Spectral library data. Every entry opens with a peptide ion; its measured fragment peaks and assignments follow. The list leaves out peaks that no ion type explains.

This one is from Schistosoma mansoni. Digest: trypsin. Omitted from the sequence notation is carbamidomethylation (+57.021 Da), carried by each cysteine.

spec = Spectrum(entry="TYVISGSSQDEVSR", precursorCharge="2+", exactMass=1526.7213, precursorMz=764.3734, msms=[(136.076, 8, "imm Y"), (175.119, 6, "y1"), (185.165, 9, "internal VI-CO"), (213.160, 3, "internal VI"), (229.119, 2, "internal EV"), (237.123, 62, "a2"), (262.152, 2, "y2"), (263.139, 2, "internal YV"), (265.118, 69, "b2"), (300.193, 1, "internal VIS"), (361.221, 3, "y3"), (364.187, 27, "b3"), (490.263, 6, "y4"), (605.289, 3, "y5"), (820.378, 7, "y7"), (907.414, 10, "y8"), (964.433, 46, "y9"), (1033.448, 3, "y10-H2O"), (1051.466, 100, "y10"), (1146.531, 4, "y11-H2O"), (1164.547, 51, "y11"), (1263.619, 25, "y12")])
Confidence in the match: fairly high

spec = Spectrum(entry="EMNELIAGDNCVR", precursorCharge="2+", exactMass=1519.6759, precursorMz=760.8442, msms=[(175.119, 20, "y1"), (226.082, 9, "internal NE-H2O"), (233.096, 5, "a2"), (243.080, 7, "b2-H2O"), (244.093, 21, "internal NE"), (246.090, 2, "internal MN"), (261.090, 4, "b2"), (339.166, 5, "internal NEL-H2O"), (357.122, 19, "b3-H2O"), (357.177, 14, "internal NEL"), (358.106, 2, "b3-NH3"), (375.133, 8, "b3"), (486.166, 17, "b4-H2O"), (488.218, 2, "internal MNEL"), (504.177, 10, "b4"), (531.234, 2, "y4-NH3"), (548.261, 35, "y4"), (599.249, 2, "b5-H2O"), (663.287, 3, "y5"), (703.285, 2, "y6-NH3"), (720.309, 48, "y6"), (774.322, 5, "y7-NH3"), (791.347, 100, "y7"), (887.408, 2, "y8-NH3"), (904.431, 75, "y8"), (1017.516, 29, "y9"), (1260.589, 6, "y11")])
Confidence in the match: high